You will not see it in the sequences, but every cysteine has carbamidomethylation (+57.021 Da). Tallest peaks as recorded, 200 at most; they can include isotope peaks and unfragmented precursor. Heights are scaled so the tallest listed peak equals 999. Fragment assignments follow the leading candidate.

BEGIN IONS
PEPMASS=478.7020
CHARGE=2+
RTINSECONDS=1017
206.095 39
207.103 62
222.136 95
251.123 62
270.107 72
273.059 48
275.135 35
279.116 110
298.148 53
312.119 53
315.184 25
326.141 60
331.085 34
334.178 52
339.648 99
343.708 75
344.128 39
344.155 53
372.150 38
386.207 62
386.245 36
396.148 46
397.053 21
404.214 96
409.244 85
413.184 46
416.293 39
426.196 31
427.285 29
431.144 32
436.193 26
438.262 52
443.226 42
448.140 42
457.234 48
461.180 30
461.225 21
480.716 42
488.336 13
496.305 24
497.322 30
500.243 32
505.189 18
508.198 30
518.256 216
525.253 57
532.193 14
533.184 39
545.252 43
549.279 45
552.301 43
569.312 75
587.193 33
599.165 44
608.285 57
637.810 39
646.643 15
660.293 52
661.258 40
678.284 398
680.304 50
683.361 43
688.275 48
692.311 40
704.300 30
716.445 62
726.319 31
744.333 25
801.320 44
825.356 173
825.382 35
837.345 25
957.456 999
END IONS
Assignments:
- a2, 251.12
- b2, 279.12
- y7++, 339.65
- y4-H2O, 386.21
- y4, 404.21
- y8++, 413.18
- y5-H2O, 443.23
- y6-H2O, 500.24
- y6, 518.26
- y7-NH3, 661.26
- y7, 678.28
- y8, 825.36
Leading candidate: MFCGGAGEK
Est. probability: 99%
PTMs: only the fixed ones | Precursor error: +0.3 ppm | Share of listed intensity explained: 28% | Cleavages seen: 4 of 8 | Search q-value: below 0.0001 | Source protein: Phosphate-binding protein (CCNA_01583, A0A0H3C9T4) | Residues: 68-76 | Protein's organism: Caulobacter vibrioides | Order taken from the database: A6-K9

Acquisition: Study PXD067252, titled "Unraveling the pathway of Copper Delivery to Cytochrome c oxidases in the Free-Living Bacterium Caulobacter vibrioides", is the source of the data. Species sampled: Caulobacter vibrioides NA1000. enzyme=trypsin. Measured on timsTOF Pro.